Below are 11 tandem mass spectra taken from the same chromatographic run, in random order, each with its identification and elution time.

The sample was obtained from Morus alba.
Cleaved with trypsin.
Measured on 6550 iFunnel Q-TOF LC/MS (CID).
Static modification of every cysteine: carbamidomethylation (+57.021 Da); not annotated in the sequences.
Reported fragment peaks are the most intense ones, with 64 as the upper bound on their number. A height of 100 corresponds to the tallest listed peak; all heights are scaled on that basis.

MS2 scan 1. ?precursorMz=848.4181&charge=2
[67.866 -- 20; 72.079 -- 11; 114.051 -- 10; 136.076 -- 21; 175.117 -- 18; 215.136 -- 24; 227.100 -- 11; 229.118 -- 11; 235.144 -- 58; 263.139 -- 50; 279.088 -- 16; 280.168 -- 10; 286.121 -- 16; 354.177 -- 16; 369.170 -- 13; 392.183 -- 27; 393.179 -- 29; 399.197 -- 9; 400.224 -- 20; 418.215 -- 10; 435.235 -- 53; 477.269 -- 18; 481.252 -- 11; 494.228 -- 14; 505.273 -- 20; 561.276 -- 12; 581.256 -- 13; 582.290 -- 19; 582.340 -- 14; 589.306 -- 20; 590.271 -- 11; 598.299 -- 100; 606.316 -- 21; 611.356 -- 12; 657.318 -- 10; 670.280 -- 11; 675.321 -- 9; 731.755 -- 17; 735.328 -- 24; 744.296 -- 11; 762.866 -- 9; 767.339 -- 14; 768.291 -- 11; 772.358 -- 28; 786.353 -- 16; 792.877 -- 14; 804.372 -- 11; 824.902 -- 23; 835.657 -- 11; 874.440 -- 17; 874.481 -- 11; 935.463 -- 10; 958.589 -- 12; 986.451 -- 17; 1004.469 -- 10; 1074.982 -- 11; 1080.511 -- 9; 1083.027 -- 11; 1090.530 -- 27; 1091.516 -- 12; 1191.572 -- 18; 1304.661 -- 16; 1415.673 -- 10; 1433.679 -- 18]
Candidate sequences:
1. YVELTSEYIYPYR (0.99)
Interpreted peaks: {"imm V": 72.079, "imm Y": 136.076, "y(1)": 175.117, "internal VE": 229.118, "a(2)": 235.144, "b(2)": 263.139, "b(3)": 392.183, "y(3)-NH3": 418.215, "y(3)": 435.235, "a(4)": 477.269, "b(4)": 505.273, "y(4)": 598.299, "b(5)": 606.316, "b(6)-H2O": 675.321, "b(7)-H2O": 804.372, "y(6)": 874.440, "y(7)-NH3": 986.451, "b(9)-H2O": 1080.511, "y(8)": 1090.530, "y(9)": 1191.572, "y(10)": 1304.661, "y(11)-H2O": 1415.673, "y(11)": 1433.679}
Eluted at 65.1 min

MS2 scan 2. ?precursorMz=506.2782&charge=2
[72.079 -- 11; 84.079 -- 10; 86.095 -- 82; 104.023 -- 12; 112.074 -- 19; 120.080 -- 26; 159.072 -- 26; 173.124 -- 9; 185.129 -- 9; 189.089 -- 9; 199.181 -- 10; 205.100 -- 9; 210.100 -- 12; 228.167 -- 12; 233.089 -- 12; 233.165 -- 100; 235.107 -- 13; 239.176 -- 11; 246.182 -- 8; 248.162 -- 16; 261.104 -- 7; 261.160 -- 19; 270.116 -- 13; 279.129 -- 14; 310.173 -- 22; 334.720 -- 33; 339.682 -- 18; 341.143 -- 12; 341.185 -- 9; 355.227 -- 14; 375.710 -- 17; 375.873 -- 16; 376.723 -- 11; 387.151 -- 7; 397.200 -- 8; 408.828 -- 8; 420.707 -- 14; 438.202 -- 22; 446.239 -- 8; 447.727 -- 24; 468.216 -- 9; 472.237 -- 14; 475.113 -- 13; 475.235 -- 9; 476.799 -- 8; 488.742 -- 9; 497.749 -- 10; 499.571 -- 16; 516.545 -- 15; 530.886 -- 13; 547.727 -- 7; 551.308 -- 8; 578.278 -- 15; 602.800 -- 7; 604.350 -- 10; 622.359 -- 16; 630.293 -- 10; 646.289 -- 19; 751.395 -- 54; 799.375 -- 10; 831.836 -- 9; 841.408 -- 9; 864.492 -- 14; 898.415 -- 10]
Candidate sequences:
1. FLEAAVAYK (0.99)
Interpreted peaks: {"imm V": 72.079, "imm K-NH3": 84.079, "imm L/I": 86.095, "imm F": 120.080, "a(2)": 233.165, "b(2)": 261.160, "y(2)": 310.173, "y(5)": 551.308, "y(6)": 622.359, "y(7)": 751.395, "y(8)": 864.492}
Eluted at 44.5 min

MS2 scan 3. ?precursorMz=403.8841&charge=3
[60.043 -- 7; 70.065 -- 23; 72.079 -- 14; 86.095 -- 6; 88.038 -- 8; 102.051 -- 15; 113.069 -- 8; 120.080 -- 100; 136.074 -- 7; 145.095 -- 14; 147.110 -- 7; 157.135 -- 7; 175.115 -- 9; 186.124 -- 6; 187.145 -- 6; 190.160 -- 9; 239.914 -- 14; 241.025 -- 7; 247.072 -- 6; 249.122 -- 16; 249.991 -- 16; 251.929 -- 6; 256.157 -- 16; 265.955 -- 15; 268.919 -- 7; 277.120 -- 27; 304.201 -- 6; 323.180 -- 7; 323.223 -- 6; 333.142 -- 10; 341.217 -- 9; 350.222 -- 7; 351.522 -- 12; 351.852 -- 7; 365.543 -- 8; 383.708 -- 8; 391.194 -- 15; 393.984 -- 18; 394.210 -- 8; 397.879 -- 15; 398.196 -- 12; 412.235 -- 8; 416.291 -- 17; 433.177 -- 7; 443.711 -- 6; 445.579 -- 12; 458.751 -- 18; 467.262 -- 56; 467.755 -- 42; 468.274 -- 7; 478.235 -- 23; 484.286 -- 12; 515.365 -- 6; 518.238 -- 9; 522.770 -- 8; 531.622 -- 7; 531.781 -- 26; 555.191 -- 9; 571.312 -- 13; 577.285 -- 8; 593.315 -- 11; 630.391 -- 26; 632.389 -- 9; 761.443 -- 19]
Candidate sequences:
1. FETAMDVLRK (0.98)
Interpreted peaks: {"imm V": 72.079, "imm L/I": 86.095, "imm D": 88.038, "imm F": 120.080, "internal MD": 247.072, "a(2)": 249.122, "b(2)": 277.120, "prec-H2O^3": 397.879, "y(3)": 416.291, "internal ETAM": 433.177, "y(8)-NH3^2": 458.751, "y(8)^2": 467.262, "internal DVLR": 484.286, "y(4)": 515.365, "y(9)-H2O^2": 522.770, "y(9)^2": 531.781, "y(5)": 630.391, "y(6)": 761.443}
Eluted at 46.8 min

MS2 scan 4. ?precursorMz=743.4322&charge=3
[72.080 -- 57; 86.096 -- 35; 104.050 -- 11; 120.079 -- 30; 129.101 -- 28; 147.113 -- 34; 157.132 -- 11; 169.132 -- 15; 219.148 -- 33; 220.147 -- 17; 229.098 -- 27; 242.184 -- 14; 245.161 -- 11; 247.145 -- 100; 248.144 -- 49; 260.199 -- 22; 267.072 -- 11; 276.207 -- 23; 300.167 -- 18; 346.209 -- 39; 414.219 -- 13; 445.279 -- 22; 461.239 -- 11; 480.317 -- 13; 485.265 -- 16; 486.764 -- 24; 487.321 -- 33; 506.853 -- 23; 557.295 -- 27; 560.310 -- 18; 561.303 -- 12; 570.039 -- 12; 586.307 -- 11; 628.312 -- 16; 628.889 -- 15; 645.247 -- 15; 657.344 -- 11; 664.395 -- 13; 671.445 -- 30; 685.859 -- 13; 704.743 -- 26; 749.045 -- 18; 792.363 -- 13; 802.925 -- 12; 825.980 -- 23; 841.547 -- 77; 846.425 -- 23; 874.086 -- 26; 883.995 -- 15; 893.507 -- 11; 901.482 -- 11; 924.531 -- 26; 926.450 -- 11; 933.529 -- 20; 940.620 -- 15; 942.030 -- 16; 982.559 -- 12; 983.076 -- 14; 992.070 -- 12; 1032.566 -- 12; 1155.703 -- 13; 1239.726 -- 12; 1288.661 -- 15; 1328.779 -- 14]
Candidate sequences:
1. VFVVDPMLATGGTVVAALNLIK (0.99)
Interpreted peaks: {"imm V": 72.080, "imm L/I": 86.096, "imm M": 104.050, "imm F": 120.079, "y(1)-H2O": 129.101, "y(1)": 147.113, "a(2)": 219.148, "internal PM": 229.098, "y(2)-H2O": 242.184, "b(2)": 247.145, "y(2)": 260.199, "b(3)": 346.209, "b(4)": 445.279, "internal FVVD": 461.239, "y(4)": 487.321, "b(5)": 560.310, "y(13)^2": 628.889, "y(14)^2": 664.395, "y(6)": 671.445, "y(17)-H2O^2": 825.980, "y(8)": 841.547, "y(18)-NH3^2": 883.995, "b(8)": 901.482, "y(19)-NH3^2": 933.529, "y(9)": 940.620, "y(19)^2": 942.030, "y(20)-H2O^2": 982.559, "y(20)-NH3^2": 983.076, "y(12)": 1155.703, "y(13)-NH3": 1239.726, "b(13)": 1288.661}
Eluted at 120.7 min

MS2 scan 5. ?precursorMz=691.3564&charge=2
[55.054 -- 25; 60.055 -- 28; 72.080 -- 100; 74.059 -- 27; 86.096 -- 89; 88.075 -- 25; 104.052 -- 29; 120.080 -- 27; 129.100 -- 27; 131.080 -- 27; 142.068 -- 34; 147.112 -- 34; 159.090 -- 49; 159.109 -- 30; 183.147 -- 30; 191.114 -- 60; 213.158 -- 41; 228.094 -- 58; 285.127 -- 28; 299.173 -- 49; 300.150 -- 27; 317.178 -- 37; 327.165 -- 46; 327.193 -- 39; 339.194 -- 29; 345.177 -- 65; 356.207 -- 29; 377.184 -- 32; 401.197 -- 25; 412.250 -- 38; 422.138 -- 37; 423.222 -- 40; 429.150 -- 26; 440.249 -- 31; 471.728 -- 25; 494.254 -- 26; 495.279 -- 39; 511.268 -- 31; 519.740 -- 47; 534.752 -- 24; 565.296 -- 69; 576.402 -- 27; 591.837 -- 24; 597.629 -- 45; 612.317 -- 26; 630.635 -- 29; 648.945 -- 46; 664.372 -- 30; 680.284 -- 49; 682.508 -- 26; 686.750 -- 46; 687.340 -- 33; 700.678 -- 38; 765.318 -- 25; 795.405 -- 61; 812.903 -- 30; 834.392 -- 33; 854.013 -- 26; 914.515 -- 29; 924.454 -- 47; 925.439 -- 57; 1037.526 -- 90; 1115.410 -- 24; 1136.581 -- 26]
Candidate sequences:
1. GTSVLEMVAAFEK (0.99)
Interpreted peaks: {"imm V": 72.080, "imm T": 74.059, "imm L/I": 86.096, "imm M": 104.052, "imm F": 120.080, "a(2)": 131.080, "y(1)": 147.112, "b(3)-H2O": 228.094, "a(4)": 317.178, "b(4)-H2O": 327.165, "b(4)": 345.177, "y(3)": 423.222, "b(5)-H2O": 440.249, "y(4)": 494.254, "y(5)": 565.296, "y(11)^2": 612.317, "y(6)": 664.372, "y(7)": 795.405, "y(8)": 924.454, "y(9)": 1037.526, "y(10)": 1136.581}
Eluted at 87.4 min

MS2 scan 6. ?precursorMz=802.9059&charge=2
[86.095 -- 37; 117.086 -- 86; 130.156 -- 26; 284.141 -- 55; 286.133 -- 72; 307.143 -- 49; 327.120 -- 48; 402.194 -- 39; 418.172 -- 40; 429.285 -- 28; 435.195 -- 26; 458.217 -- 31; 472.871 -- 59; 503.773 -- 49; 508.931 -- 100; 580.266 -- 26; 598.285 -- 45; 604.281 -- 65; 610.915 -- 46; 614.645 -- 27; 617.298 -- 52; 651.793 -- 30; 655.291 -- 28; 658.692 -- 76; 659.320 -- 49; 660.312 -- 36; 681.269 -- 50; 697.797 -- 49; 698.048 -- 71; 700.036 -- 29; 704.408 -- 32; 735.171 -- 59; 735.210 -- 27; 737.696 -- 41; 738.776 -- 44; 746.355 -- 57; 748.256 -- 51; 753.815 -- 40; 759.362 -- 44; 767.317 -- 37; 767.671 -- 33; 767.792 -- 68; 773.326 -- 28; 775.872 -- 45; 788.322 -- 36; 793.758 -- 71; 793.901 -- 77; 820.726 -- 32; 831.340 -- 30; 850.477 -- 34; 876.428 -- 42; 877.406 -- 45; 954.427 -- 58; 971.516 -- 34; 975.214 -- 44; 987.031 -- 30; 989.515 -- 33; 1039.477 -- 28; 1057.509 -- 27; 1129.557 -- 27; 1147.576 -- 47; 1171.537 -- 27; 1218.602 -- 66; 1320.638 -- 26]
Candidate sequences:
1. IGDTAGTIDNVIQCK (0.99)
Interpreted peaks: {"imm L/I": 86.095, "y(2)": 307.143, "y(3)-NH3": 418.172, "y(3)": 435.195, "b(5)": 458.217, "b(7)-H2O": 598.285, "y(14)^2": 746.355, "prec-H2O^2": 793.901, "y(7)": 876.428, "y(8)-H2O": 971.516, "y(8)": 989.515, "b(11)": 1057.509, "y(10)-H2O": 1129.557, "y(10)": 1147.576, "y(11)": 1218.602}
Eluted at 49.0 min

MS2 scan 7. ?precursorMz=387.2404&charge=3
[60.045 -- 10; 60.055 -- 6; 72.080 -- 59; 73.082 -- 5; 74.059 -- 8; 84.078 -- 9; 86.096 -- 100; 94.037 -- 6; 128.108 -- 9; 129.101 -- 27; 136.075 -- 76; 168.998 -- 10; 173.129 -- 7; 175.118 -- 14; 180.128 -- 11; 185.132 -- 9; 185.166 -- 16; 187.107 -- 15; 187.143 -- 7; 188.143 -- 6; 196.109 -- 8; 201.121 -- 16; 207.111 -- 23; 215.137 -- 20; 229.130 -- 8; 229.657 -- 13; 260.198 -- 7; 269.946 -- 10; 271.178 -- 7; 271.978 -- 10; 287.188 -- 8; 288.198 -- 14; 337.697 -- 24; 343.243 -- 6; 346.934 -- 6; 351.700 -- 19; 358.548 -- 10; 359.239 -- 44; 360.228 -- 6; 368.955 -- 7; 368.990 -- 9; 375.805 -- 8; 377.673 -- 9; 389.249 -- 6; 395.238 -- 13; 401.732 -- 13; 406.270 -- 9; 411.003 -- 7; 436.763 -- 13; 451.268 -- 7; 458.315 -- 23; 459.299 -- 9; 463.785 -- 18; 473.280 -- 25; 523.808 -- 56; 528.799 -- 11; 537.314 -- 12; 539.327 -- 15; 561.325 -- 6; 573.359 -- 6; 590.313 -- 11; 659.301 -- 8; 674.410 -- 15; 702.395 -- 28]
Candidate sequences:
1. LTRPAYVALR (0.90)
Interpreted peaks: {"imm V": 72.080, "imm V 13C": 73.082, "imm T": 74.059, "imm L/I": 86.096, "imm Y": 136.075, "y(1)": 175.118, "a(2)": 187.143, "b(2)": 215.137, "y(4)^2": 229.657, "y(2)-NH3": 271.178, "y(2)": 288.198, "a(3)": 343.243, "b(6)^2": 351.700, "y(3)": 359.239, "y(7)^2": 395.238, "b(4)-NH3": 451.268, "y(4)": 458.315, "y(8)^2": 473.280, "y(9)^2": 523.808, "b(5)": 539.327, "b(6)": 702.395}
Eluted at 37.1 min

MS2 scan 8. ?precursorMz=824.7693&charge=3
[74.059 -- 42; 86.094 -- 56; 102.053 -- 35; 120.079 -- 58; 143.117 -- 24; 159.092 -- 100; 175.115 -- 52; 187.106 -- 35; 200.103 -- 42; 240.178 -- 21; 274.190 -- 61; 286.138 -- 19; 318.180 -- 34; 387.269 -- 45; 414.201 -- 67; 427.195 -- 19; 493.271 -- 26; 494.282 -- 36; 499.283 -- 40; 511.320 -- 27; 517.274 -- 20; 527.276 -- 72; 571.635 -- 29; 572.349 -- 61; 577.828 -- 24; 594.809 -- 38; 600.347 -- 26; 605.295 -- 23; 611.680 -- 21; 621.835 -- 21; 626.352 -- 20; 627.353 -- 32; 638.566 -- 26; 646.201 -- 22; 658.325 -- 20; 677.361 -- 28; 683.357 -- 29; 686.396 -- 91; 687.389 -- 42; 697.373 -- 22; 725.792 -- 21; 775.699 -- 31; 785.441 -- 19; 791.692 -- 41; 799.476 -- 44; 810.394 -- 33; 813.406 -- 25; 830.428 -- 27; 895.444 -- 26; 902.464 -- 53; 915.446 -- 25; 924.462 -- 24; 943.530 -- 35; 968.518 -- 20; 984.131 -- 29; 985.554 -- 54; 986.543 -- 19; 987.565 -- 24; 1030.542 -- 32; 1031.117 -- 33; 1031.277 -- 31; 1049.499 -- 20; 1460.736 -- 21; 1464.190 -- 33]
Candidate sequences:
1. DVAQLVGFLATDAGEWINGQIVR (0.99)
Interpreted peaks: {"imm T": 74.059, "imm L/I": 86.094, "imm E": 102.053, "imm F": 120.079, "imm W": 159.092, "a(2)": 187.106, "internal AQ": 200.103, "y(2)": 274.190, "b(3)": 286.138, "internal GFL": 318.180, "y(3)": 387.269, "b(4)": 414.201, "a(5)": 499.283, "b(5)": 527.276, "y(5)": 572.349, "y(11)^2": 621.835, "b(6)": 626.352, "y(6)": 686.396, "y(7)": 799.476, "b(8)-NH3": 813.406, "b(8)": 830.428, "y(17)-NH3^2": 915.446, "b(9)": 943.530, "y(8)-NH3": 968.518, "y(8)": 985.554}
Eluted at 128.5 min

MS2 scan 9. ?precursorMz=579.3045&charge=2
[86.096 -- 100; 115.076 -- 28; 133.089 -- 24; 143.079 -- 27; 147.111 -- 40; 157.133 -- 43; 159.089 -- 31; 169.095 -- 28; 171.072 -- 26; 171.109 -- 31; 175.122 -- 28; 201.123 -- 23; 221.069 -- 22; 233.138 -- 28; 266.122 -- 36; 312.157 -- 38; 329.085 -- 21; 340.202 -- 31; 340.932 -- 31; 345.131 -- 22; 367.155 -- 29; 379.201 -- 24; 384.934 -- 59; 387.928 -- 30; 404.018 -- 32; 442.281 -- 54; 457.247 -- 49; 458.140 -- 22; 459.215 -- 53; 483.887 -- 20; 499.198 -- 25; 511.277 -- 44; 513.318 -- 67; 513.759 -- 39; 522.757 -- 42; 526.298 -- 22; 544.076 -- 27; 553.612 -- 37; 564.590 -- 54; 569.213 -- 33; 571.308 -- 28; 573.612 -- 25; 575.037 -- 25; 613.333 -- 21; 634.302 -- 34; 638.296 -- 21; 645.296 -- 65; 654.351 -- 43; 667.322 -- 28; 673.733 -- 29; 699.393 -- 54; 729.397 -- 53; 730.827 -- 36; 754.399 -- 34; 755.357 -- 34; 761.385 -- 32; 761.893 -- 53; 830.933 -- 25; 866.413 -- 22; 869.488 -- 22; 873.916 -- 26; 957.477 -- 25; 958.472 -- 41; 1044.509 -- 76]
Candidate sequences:
1. ISEEWAPAVR (0.99)
Interpreted peaks: {"imm L/I": 86.096, "imm W": 159.089, "y(1)": 175.122, "b(2)": 201.123, "b(3)-H2O": 312.157, "y(4)": 442.281, "b(4)": 459.215, "y(5)": 513.318, "y(9)-H2O^2": 513.759, "y(9)^2": 522.757, "b(5)": 645.296, "y(6)": 699.393, "b(8)-H2O": 866.413, "y(8)": 957.477, "y(9)": 1044.509}
Eluted at 43.8 min

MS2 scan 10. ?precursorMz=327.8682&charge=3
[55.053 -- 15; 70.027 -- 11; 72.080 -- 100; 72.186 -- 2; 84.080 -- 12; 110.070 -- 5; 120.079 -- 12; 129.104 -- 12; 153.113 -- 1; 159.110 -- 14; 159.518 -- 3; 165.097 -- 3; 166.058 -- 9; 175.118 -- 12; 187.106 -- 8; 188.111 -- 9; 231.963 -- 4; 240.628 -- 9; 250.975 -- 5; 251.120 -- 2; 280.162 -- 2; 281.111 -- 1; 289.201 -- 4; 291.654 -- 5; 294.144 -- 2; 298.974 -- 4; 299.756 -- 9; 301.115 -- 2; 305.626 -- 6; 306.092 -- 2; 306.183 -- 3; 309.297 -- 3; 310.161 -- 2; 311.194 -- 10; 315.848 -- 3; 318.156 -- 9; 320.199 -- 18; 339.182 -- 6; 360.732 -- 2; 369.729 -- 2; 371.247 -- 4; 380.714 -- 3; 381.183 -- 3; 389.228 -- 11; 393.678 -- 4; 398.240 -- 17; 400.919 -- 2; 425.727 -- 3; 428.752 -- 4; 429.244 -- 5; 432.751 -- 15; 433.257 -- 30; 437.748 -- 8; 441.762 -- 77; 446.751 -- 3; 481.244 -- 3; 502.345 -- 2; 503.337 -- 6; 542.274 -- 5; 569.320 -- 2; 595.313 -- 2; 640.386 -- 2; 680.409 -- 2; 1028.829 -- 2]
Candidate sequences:
1. VSGVHTLLR (0.95)
Interpreted peaks: {"imm V": 72.080, "imm H": 110.070, "a(2)": 159.110, "y(1)": 175.118, "b(2)": 187.106, "b(5)^2": 240.628, "y(5)-H2O^2": 311.194, "y(5)^2": 320.199, "y(6)-H2O^2": 360.732, "y(6)^2": 369.729, "internal SGVH": 381.183, "y(7)^2": 398.240, "y(8)-H2O^2": 432.751, "y(8)-NH3^2": 433.257, "y(8)^2": 441.762, "y(4)": 502.345}
Eluted at 30.2 min

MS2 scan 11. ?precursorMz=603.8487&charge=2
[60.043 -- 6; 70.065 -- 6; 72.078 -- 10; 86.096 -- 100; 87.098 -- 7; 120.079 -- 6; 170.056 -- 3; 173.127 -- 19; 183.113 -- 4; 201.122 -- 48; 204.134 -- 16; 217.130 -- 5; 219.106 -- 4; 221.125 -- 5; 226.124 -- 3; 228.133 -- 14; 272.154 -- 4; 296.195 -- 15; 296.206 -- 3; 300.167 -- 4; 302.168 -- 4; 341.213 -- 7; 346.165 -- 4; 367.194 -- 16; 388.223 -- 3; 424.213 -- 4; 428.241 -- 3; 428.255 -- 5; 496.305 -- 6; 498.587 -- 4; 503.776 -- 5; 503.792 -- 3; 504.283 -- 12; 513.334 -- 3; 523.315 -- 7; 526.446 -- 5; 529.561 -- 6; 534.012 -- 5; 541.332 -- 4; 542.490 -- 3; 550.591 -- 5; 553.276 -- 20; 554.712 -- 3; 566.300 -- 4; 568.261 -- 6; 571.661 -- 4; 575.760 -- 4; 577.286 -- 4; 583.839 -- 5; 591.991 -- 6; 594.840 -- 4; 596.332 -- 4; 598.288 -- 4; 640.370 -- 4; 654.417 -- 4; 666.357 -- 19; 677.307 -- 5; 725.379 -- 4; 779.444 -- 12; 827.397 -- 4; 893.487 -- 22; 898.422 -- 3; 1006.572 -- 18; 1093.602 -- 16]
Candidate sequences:
1. ISINLIWYGK (0.99)
Interpreted peaks: {"imm L/I": 86.096, "imm L/I 13C": 87.098, "a(2)": 173.127, "b(2)-H2O": 183.113, "b(2)": 201.122, "y(2)": 204.134, "internal IN": 228.133, "b(3)-H2O": 296.195, "internal IW": 300.167, "y(3)": 367.194, "b(4)": 428.255, "y(8)^2": 503.792, "b(5)": 541.332, "y(4)": 553.276, "prec-H2O^2": 594.840, "b(6)": 654.417, "y(5)": 666.357, "y(6)": 779.444, "y(7)": 893.487, "y(8)": 1006.572, "y(9)": 1093.602}
Eluted at 78.5 min